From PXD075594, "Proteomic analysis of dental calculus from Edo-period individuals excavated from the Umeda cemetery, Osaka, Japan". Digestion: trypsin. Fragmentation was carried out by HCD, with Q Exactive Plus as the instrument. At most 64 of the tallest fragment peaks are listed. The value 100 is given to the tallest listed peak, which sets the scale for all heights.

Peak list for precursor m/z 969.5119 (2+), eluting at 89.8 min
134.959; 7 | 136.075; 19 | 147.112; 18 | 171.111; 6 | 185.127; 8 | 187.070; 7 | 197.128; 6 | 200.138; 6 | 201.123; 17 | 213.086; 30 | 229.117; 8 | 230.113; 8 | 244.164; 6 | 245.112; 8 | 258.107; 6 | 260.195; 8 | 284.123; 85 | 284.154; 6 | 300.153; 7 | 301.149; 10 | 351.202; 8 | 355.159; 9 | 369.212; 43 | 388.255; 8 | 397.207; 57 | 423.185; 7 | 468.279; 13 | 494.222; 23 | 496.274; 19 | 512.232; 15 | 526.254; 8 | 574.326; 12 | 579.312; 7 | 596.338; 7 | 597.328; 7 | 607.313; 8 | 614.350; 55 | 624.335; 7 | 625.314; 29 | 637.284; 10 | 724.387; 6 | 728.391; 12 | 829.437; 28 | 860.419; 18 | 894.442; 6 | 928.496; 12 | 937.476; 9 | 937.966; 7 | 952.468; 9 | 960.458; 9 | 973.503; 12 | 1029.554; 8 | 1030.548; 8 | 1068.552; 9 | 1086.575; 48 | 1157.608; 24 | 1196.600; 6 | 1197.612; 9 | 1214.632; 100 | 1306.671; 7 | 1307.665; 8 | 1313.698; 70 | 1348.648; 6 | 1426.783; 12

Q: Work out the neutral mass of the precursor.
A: 1937.009 Da, where the mass equals 2 times (m/z − 1.00728).

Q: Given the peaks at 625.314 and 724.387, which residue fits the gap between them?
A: They sit 99.073 apart, and that matches valine (V) (residue mass 99.068).

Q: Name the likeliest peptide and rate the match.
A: EVPN(deam)AIVGAGTVTNPEQLK
Assignment confidence: near certain
Competing matches: none

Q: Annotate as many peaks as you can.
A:
147.11 → y(1)
260.20 → y(2)
388.26 → y(3)
614.35 → y(5)
728.39 → y(6)
829.44 → y(7)
928.50 → y(8)
1029.55 → y(9)
1086.58 → y(10)
1157.61 → y(11)
579.31 → y(11)++
1214.63 → y(12)
1313.70 → y(13)
1426.78 → y(14)
229.12 → b(2)
512.23 → b(5)
625.31 → b(6)
724.39 → b(7)
596.34 → y(5)-H2O
597.33 → y(5)-NH3
1068.55 → y(10)-H2O
1197.61 → y(12)-NH3
423.19 → b(4)-H2O
494.22 → b(5)-H2O
607.31 → b(6)-H2O
1306.67 → b(14)-H2O
201.12 → a(2)
185.13 → int(AI)
187.07 → int(N(deam)A)
197.13 → int(VP)
213.09 → int(PN(deam))
230.11 → int(AGT)
258.11 → int(EQ)
284.12 → int(PN(deam)A)
300.15 → int(N(deam)AI)
355.16 → int(PEQ)
397.21 → int(PN(deam)AI)
496.27 → int(PN(deam)AIV)
1307.67 → b(14)-H2O iso1

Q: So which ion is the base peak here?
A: m/z 1214.632 represents y(12), namely the last 12 residues (GAGTVTNPEQLK), charge 1+.

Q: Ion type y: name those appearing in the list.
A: y1, y2, y3, y5, y6, y7, y8, y9, y10, y11, y12, y13 and y14.

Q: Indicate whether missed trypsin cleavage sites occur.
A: Missed sites: 0.